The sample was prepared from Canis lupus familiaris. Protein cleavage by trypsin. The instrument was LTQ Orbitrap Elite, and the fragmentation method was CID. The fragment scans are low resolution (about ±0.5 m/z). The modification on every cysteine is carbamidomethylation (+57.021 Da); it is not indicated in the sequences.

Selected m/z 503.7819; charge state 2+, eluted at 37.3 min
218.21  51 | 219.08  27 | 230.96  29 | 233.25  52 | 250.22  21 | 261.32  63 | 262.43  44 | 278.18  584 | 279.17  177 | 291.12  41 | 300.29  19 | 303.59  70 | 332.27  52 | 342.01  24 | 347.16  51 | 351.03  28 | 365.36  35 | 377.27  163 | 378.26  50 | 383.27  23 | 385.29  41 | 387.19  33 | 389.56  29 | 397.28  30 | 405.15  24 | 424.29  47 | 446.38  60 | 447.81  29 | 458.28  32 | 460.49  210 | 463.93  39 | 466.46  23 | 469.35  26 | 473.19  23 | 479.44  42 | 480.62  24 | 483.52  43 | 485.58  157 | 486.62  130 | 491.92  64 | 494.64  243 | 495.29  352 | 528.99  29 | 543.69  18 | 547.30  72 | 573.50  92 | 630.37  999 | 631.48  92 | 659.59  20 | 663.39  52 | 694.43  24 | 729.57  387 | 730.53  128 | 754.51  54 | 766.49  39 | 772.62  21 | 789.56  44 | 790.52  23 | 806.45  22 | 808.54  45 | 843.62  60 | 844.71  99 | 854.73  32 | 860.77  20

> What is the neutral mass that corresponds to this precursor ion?
Neutral mass: 1005.549 Da; formula: (m/z − 1.00728) × 2.

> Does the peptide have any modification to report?
Negative.

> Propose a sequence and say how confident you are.
YNVGLLEAK
Certainty: 0.99

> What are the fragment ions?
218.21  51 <y2> | 219.08  27 <n/a> | 230.96  29 <n/a> | 233.25  52 <n/a> | 250.22  21 <a2> | 261.32  63 <n/a> | 262.43  44 <n/a> | 278.18  584 <b2> | 279.17  177 <n/a> | 291.12  41 <n/a> | 300.29  19 <n/a> | 303.59  70 <n/a> | 332.27  52 <n/a> | 342.01  24 <n/a> | 347.16  51 <y3> | 351.03  28 <n/a> | 365.36  35 <n/a> | 377.27  163 <b3> | 378.26  50 <b3 isotope> | 383.27  23 <n/a> | 385.29  41 <n/a> | 387.19  33 <n/a> | 389.56  29 <n/a> | 397.28  30 <n/a> | 405.15  24 <n/a> | 424.29  47 <n/a> | 446.38  60 <n/a> | 447.81  29 <n/a> | 458.28  32 <n/a> | 460.49  210 <y4> | 463.93  39 <n/a> | 466.46  23 <n/a> | 469.35  26 <n/a> | 473.19  23 <n/a> | 479.44  42 <n/a> | 480.62  24 <n/a> | 483.52  43 <n/a> | 485.58  157 <n/a> | 486.62  130 <n/a> | 491.92  64 <n/a> | 494.64  243 <parent-H2O 2+> | 495.29  352 <n/a> | 528.99  29 <n/a> | 543.69  18 <n/a> | 547.30  72 <b5> | 573.50  92 <y5> | 630.37  999 <y6> | 631.48  92 <y6 isotope> | 659.59  20 <n/a> | 663.39  52 <n/a> | 694.43  24 <n/a> | 729.57  387 <y7> | 730.53  128 <y7 isotope> | 754.51  54 <n/a> | 766.49  39 <n/a> | 772.62  21 <n/a> | 789.56  44 <b7> | 790.52  23 <b7 isotope> | 806.45  22 <n/a> | 808.54  45 <n/a> | 843.62  60 <n/a> | 844.71  99 <n/a> | 854.73  32 <n/a> | 860.77  20 <n/a>

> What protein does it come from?
Integrin alpha-2 (ITGA2, A0A8C0S0G4), residues 28 to 36 (other genes whose proteins hold it: 1).

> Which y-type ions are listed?
y2, y3, y4, y5, y6 and y7.